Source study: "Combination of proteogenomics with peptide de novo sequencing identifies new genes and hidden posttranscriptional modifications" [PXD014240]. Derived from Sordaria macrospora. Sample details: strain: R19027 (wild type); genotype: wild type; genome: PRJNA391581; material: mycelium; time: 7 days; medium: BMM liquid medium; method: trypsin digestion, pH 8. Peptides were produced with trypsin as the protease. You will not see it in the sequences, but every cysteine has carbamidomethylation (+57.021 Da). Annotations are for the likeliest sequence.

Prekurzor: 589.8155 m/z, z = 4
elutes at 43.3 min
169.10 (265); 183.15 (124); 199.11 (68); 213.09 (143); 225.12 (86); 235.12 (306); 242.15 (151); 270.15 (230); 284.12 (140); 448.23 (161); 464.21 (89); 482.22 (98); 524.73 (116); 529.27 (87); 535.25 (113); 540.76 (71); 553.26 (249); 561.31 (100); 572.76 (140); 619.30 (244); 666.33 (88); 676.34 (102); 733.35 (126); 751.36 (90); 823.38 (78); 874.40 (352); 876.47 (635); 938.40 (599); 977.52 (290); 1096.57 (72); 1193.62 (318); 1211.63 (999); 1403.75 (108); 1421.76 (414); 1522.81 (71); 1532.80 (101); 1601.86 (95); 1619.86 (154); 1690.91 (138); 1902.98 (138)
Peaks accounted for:
169.10 → int. PA
199.11 → int. TP
213.09 → int. PD
235.12 → int. PH
270.15 → int. PAT
284.12 → int. PDA
482.22 → int. PATPD
529.27 → y4
553.26 → int. PATPDA
876.47 → y7
977.52 → y8
1096.57 → y9-H2O
1193.62 → y10-H2O
1211.63 → y10
1403.75 → y12-H2O
1421.76 → y12
1522.81 → y13
1601.86 → y14-H2O
1619.86 → y14
1690.91 → b17
1902.98 → y17
Plausible peptides: {"ALPATPDAPTPLPHTPLHEQPR": "90%"}
Error: -0.3 ppm; Share of listed intensity explained: 63%; Bonds covered: 9 of 21; Protein's organism: Sordaria macrospora; Order not fixed by the main ion series: A1-T5, P6-A8, P11-L12, P13-H14, P16-L17, E19-R22
Probable second peptide in the scan: LQDM[+15.9949]DIWSR, 2+, precursor 590.28. Ions: b2 242.15, y3 448.23, y4 561.31, y5 676.34, y6 823.38, y7 938.40